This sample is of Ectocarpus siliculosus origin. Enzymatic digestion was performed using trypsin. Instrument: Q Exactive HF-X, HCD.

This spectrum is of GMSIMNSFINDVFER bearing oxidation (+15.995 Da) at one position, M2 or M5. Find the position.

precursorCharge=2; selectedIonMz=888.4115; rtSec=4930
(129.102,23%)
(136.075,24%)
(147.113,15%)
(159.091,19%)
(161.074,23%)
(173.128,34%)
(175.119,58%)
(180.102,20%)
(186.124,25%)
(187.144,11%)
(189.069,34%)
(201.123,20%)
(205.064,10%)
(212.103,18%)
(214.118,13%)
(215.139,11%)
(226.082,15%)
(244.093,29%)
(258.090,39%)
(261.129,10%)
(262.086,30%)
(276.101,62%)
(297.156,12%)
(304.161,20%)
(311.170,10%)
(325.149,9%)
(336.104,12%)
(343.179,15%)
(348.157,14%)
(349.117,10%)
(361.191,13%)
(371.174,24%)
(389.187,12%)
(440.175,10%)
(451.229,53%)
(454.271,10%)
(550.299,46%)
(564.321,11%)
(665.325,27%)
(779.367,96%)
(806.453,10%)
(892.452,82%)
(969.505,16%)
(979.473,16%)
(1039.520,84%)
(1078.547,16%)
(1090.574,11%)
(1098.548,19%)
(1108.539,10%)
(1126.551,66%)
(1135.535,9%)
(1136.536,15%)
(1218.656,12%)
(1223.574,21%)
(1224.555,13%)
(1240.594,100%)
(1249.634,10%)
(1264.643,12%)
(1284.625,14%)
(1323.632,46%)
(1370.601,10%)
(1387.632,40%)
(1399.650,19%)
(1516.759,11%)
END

Position of the modification: M5. Written out: GMSIM[Oxidation]NSFINDVFER. Ion(s) b2 at 189.069, b3 at 276.101 and y11 at 1387.632: match for M5, no match for M2.

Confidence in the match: 99%
Fragment assignments: 175.119 -> y1 | 304.161 -> y2 | 451.229 -> y3 | 550.299 -> y4 | 665.325 -> y5 | 779.367 -> y6 | 892.452 -> y7 | 1039.520 -> y8 | 1126.551 -> y9 | 1240.594 -> y10 | 1387.632 -> y11 | 189.069 -> b2 | 276.101 -> b3 | 389.187 -> b4 | 1108.539 -> y9-H2O | 1223.574 -> y10-NH3 | 1323.632 -> y11-CH4SO | 1370.601 -> y11-NH3 | 258.090 -> b3-H2O | 371.174 -> b4-H2O | 161.074 -> a2 | 361.191 -> a4 | 173.128 -> int. SI-CO | 201.123 -> int. SI | 262.086 -> int. M[Oxidation]N | 348.157 -> int. SIM[Oxidation] | 349.117 -> int. M[Oxidation]NS